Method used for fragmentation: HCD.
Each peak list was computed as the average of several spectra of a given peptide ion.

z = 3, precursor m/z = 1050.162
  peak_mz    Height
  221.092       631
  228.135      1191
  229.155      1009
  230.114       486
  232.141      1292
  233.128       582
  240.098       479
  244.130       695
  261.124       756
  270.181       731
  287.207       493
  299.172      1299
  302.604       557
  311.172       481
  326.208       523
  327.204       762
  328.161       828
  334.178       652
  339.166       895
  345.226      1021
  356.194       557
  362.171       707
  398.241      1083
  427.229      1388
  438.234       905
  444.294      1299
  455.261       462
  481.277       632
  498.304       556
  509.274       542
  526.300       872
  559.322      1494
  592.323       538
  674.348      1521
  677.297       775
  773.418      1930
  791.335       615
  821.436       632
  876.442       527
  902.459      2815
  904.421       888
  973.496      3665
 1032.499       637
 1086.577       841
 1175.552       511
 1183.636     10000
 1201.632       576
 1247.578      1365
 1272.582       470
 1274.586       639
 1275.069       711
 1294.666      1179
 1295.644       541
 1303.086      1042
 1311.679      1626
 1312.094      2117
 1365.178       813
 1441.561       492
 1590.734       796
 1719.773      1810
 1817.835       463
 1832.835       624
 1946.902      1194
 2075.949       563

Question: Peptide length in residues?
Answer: 26 amino acid residues.

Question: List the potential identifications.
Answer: VVAQGAPYTWENLC[+305.0682]QPLAEVDDVLGR
Estimated confidence: confident

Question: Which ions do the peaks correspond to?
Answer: 228.135 internal NL, 232.141 y2, 233.128 internal PY-CO, 261.124 internal PY, 270.181 b3, 299.172 internal VAQ, 328.161 internal AQGA, 345.226 y3, 356.194 internal VAQG, 362.171 internal PYT, 398.241 b4, 438.234 b5-NH3, 444.294 y4, 455.261 b5, 498.304 a6, 509.274 b6-NH3, 526.300 b6, 559.322 y5, 592.323 y11++, 674.348 y6, 677.297 internal PYTWE, 773.418 y7, 791.335 internal PYTWEN, 902.459 y8, 973.496 y9, 1086.577 y10, 1183.636 y11, 1294.666 y12-NH3, 1303.086 y20-H2O++, 1312.094 y20++, 1719.773 y13, 1946.902 y15, 2075.949 y16